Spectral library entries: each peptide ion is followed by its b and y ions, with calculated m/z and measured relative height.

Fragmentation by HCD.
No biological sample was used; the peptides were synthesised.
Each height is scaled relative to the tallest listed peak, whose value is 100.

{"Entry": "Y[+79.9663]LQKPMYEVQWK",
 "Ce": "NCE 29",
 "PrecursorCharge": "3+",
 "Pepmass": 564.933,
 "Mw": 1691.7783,
 "x": [689.362,852.425,841.368,560.319,1080.518,604.810,333.192,485.180,357.121,540.763,613.275,461.251,710.327,983.466,1004.431,1133.474,147.113,725.382,668.840,355.667,426.716,307.141,280.663],
 "relInt": [100,88,86,84,83,81,59,39,37,37,37,30,26,23,17,16,14,13,12,10,10,8,3],
 "assignment": ["y5","y6","b6","y4","y8","y9++","y2","b3","b2","y8++","b4","y3","b5","y7","b7","b8","y1","y11++","y10++","b5++","y6++","b4++","y4++"]}

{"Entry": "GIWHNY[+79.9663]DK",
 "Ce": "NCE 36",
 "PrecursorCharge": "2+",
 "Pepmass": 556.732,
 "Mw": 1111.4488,
 "x": [619.212,756.271,378.639,505.169,471.679,942.351,147.113,262.140,171.113,966.351,494.251,608.294,851.324,357.192,528.221],
 "relInt": [100,83,54,32,30,27,22,17,9,6,5,4,2,1,1],
 "assignment": ["y4","y5","y5++","y3","y6++","y6","y1","y2","b2","b7","b4","b5","b6","b3","y7++"]}

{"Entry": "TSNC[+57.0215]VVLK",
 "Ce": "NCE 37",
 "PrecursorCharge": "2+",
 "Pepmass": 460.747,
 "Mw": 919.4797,
 "x": [147.113,260.197,359.265,189.087,732.407,618.364,819.439,458.334,463.161,562.229,303.130],
 "relInt": [100,82,63,41,35,32,24,23,5,5,3],
 "assignment": ["y1","y2","y3","b2","y6","y5","y7","y4","b4","b5","b3"]}

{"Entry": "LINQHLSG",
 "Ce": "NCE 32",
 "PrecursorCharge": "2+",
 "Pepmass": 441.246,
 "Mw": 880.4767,
 "x": [655.316,413.214,606.336,768.400,227.175,163.071,541.273,276.155,341.218,303.672,469.277,719.420],
 "relInt": [100,87,38,36,35,20,12,5,5,3,3,3],
 "assignment": ["y6","y4","b5","y7","b2","y2","y5","y3","b3","b5++","b4","b6"]}

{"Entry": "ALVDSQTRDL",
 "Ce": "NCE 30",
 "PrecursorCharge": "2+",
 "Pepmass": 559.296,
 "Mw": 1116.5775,
 "x": [834.395,933.464,185.128,719.368,504.278,284.197,632.336,467.235,403.230,399.224,871.463,523.777,247.129,360.188,486.256,614.314,986.490],
 "relInt": [100,80,70,48,15,10,10,8,6,4,4,3,2,2,2,1,1],
 "assignment": ["y7","y8","b2","y6","y4","b3","y5","y8++","y3","b4","b8","y9++","y2","y6++","b5","b6","b9"]}

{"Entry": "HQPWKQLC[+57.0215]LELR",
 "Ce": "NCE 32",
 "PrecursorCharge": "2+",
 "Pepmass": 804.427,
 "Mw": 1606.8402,
 "x": [1342.730,266.125,931.503,288.203,671.869,1059.598,803.444,1245.677,690.360,175.119,623.342,1320.652,1470.789],
 "relInt": [100,51,10,8,8,7,5,5,4,3,2,1,1],
 "assignment": ["y10","b2","y7","y2","y10++","y8","y6","y9","y5","y1","y9++","b10","y11"]}

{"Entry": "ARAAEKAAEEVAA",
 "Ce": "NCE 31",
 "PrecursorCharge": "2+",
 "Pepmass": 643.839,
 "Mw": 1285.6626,
 "x": [563.796,514.262,599.315,499.262,698.394,769.432,449.741,627.357,1027.517,898.474,608.320,161.092,385.219,370.220,260.160,1126.585],
 "relInt": [100,70,51,26,21,20,19,16,15,12,11,10,10,8,5,4],
 "assignment": ["b11++","b10++","b12++","b5","b7","b8","b9++","b6","b10","b9","y12++","y2","b8++","b4","y3","b11"]}

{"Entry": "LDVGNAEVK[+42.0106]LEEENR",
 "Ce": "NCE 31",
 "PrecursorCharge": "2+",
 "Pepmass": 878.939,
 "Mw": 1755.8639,
 "x": [959.479,1058.548,1187.590,789.374,676.290,1258.627,547.247,1429.692,229.118,289.162,418.204,1372.670,570.288,175.119,699.331,499.251,328.187,385.208,798.399,1528.760,968.505,480.243,529.777,764.884,1643.787],
 "relInt": [100,76,73,68,49,43,37,36,28,21,18,16,13,9,7,6,5,4,4,4,3,2,2,2,1],
 "assignment": ["y7","y8","y9","y6","y5","y10","y4","y12","b2","y2","y3","y11","b6","y1","b7","b5","b3","b4","b8","y13","b9","y7++","y8++","y13++","y14"]}

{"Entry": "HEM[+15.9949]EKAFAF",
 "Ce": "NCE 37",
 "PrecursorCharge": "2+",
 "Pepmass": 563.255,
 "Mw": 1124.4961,
 "x": [267.109,166.086,237.123,371.663,543.187,671.282,742.319,445.197,414.144,583.324,336.145,889.387,384.192,712.366,480.716,859.402,960.424,988.444,455.229],
 "relInt": [100,93,65,42,42,33,29,16,14,9,8,6,5,5,4,4,2,2,1],
 "assignment": ["b2","y1","y2","b6++","b4","b5","b6","b7++","b3","y5","b5++","b7","y3","y6","b8++","y7","b8","y8","y4"]}

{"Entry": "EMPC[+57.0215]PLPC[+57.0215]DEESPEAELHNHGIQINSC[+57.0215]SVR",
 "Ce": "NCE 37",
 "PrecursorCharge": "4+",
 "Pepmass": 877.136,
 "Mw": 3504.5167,
 "x": [1133.573,1031.000,722.325,1270.632,963.468,175.119,835.409,917.952,1074.516,1384.675,608.282,761.371,1139.037,817.913,1076.552,1521.734,261.090,635.820,882.434,1389.614,521.250,692.841,926.745,982.474,1261.072,687.669,361.219,1203.559,261.129,274.187,728.311,1446.156,1634.818],
 "relInt": [100,98,73,65,61,53,53,48,47,42,39,35,29,27,23,19,18,18,18,18,16,16,16,16,16,15,13,11,10,6,6,6,6],
 "assignment": ["y10","y18++","y6","y11","y8","y1","y7","y16++","y19++","y12","y5","y13++","y20++","y14++","y9","y13","b2","y11++","y15++","y24++","y4","y12++","y24+++","y17++","y22++","y18+++","y3","y21++","y4++","y2","b6","y25++","y14"]}

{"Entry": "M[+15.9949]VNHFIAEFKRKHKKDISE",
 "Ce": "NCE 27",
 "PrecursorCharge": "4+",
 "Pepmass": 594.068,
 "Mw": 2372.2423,
 "x": [709.720,742.743,808.449,148.060,235.092,472.609,708.410,713.726,671.706,772.931],
 "relInt": [100,100,100,75,50,50,50,50,25,25],
 "assignment": ["y17+++","y18+++","y13++","y1","y2","y11+++","y11++","b17+++","y16+++","y12++"]}

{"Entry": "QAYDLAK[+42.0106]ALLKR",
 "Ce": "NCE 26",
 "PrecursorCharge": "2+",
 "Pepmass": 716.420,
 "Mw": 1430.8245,
 "x": [841.562,616.872,1232.736,770.525,1069.673,600.419,954.646,175.119,200.103,416.298,303.214,529.382,363.166,478.193,477.827,652.390,1016.541],
 "relInt": [100,87,85,72,57,50,44,41,41,36,31,29,26,24,23,23,22],
 "assignment": ["y7","y10++","y10","y6","y9","y5","y8","y1","b2","y3","y2","y4","b3","b4","y8++","y11++","b9"]}

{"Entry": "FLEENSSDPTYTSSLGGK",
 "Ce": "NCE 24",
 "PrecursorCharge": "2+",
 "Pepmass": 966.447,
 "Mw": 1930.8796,
 "x": [1010.515,261.156,1212.574,649.352,1125.542,922.379,1299.606,1413.649,390.202,548.304,519.245,836.373,1542.692,812.415,633.288,1671.738,461.272,720.320,374.240,204.134,771.850,913.463,1283.543,892.913,147.113,807.352,1120.479,1384.590,707.328,505.761],
 "relInt": [100,49,36,33,32,30,29,25,21,20,17,16,15,14,12,11,10,10,8,6,5,5,5,4,3,3,3,3,2,1],
 "assignment": ["y10","y3","y12","y7","y11","b8","y13","y14","b3","y6","b4","y16++","y15","y8","b5","y16","y5","b6","y4","y2","y15++","y9","b11","y17++","y1","b7","b10","b12","y14++","y10++"]}

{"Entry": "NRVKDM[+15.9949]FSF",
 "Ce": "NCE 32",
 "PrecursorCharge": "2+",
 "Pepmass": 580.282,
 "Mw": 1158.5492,
 "x": [253.118,613.342,497.742,454.226,498.315,166.086,271.151,760.377,370.220,380.692,907.445,400.187,889.412,547.222,790.344,994.477,307.174,662.249,523.260],
 "relInt": [100,98,92,66,58,50,42,40,36,28,20,14,12,8,8,8,6,4,2],
 "assignment": ["y2","b5","b8++","b7++","b4","y1","b2","b6","b3","b6++","b7","y3","y7","y4","y6","b8","b5++","y5","y8++"]}